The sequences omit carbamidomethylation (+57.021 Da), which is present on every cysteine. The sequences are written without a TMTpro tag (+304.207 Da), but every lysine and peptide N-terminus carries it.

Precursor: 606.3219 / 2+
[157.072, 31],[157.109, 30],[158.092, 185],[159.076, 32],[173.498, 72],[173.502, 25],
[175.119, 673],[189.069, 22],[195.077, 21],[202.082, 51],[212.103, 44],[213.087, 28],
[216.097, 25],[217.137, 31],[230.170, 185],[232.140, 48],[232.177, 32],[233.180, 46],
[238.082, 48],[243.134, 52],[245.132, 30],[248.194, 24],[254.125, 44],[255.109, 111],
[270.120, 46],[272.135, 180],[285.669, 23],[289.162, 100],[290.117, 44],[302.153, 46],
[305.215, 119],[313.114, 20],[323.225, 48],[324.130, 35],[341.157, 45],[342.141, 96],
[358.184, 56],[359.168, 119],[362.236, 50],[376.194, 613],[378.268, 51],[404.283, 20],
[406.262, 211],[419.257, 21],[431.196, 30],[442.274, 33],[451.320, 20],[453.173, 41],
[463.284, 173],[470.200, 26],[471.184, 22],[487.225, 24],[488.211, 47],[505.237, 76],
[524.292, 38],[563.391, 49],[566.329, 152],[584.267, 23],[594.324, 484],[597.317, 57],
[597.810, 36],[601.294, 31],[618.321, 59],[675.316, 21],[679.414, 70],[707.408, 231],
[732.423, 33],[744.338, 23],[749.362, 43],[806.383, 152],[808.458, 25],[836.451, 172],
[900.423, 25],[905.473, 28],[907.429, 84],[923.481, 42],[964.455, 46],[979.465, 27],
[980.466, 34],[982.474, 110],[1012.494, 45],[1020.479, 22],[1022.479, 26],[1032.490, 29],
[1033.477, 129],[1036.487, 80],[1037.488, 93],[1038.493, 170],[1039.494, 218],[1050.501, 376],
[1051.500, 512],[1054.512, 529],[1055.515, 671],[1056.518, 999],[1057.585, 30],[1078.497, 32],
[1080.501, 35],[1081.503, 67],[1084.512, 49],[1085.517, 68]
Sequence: TGMIESNR (99%)
Elemental formula: C43[13C]7H87N13[15N]2O17S; Intensity explained: 41%; Bonds covered: 7 of 7; From protein: Disks large homolog 3 (Dlg3, Q62936); Precursor neutral mass: 1210.629 Da
Labelled peaks: 175.119 (y1), 289.162 (y2), 376.194 (y3), 505.237 (y4), 618.321 (y5), 749.362 (y6), 806.383 (y7), 406.262 (b1), 463.284 (b2), 594.324 (b3), 707.408 (b4), 836.451 (b5), 923.481 (b6), 157.109 (y1-18), 158.092 (y1-17), 272.135 (y2-17), 358.184 (y3-18), 359.168 (y3-17), 487.225 (y4-18), 488.211 (y4-17), 601.294 (y5-17), 905.473 (b6-18), 378.268 (a1), 566.329 (a3), 679.414 (a4), 808.458 (a5), 597.317 (p-18^2+), 597.810 (p-17^2+), 302.153 (int. GMI), 431.196 (int. GMIE), 305.215 (intact tag)

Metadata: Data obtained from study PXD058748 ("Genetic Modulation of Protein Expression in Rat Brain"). This one is from Rattus norvegicus. Digestion: trypsin. MS/MS on Orbitrap Fusion, fragmentation by HCD.